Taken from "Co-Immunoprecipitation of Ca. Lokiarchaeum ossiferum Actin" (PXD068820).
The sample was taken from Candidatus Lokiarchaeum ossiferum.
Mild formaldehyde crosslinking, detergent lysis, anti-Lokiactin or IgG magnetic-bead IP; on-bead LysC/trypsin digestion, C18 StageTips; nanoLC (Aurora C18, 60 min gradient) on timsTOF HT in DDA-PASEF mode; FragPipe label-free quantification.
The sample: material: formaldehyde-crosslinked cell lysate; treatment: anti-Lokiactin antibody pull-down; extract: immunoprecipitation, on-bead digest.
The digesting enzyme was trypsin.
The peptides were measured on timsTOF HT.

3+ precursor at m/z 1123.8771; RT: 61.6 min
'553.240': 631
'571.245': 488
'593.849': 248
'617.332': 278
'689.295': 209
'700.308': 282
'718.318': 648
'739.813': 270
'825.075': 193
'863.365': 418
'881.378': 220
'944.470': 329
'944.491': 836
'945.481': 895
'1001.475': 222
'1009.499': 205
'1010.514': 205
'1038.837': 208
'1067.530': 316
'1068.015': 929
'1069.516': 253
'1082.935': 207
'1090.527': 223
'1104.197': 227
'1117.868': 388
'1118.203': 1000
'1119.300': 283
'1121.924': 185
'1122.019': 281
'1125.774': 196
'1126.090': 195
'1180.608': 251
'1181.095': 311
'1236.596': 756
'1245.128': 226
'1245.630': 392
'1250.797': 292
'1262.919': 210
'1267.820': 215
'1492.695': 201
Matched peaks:
944.491 y16++
1067.530 y18++
1180.608 y20++
1245.128 y21++
571.245 b5
718.318 b6
881.378 b7
1236.596 b10
1001.475 y17-NH3++
553.240 b5-H2O
700.308 b6-H2O
863.365 b7-H2O
1117.868 parent-H2O+++
1118.203 parent-NH3+++
1245.630 y21++ 13C
Likeliest peptide: EQQNAFYEILN(deam)MPNLNEEQRN(deam)GFIQSLK
Certainty: 0.30
Also possible: EQQNAFYEILN(deam)MPN(deam)LNEEQRNGFIQSLK, 0.05; EQQNAFYEILN(deam)MPNLN(deam)EEQRNGFIQSLK, 0.05; EQQNAFYEILN(deam)MPNLNEEQRNGFIQ(deam)SLK, 0.05